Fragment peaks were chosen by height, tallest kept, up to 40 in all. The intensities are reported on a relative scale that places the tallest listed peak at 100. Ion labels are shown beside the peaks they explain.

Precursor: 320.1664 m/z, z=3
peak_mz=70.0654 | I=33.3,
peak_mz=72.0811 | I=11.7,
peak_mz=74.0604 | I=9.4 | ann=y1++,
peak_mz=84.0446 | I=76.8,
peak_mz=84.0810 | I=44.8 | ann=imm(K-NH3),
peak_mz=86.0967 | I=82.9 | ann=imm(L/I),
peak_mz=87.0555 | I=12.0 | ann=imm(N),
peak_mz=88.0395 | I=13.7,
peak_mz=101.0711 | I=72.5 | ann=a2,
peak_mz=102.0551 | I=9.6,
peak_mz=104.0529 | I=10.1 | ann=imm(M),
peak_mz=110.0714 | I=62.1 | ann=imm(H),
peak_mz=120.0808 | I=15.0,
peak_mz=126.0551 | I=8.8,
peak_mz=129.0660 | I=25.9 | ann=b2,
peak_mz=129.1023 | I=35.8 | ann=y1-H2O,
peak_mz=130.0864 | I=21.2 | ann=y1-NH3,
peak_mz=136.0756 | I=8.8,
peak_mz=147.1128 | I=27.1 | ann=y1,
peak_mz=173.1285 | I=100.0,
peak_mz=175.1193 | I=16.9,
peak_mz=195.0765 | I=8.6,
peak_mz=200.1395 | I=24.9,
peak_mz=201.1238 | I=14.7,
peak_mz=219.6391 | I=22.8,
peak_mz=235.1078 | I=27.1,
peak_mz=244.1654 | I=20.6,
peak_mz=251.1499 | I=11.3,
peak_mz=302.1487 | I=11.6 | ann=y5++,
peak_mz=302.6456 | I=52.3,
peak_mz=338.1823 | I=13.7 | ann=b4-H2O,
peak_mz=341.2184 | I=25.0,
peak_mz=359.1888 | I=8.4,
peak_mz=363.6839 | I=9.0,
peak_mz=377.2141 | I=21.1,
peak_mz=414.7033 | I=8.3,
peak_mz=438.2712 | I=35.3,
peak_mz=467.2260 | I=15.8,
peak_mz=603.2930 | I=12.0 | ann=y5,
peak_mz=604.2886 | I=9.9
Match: GANIHMSTK
Probability: 0.90
Error: +7.5 ppm; Matched intensity: 42%; Residues whose order the peaks leave open: G1-A2, N3-I4, H5-T8

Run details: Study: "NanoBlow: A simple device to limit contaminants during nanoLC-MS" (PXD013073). Species sampled: Mus musculus. Recorded for this sample: material: brain tryptic digest; dose: 100 ng peptide injected. Peptides were produced with trypsin as the protease. Instrument = Q Exactive; fragmentation = HCD.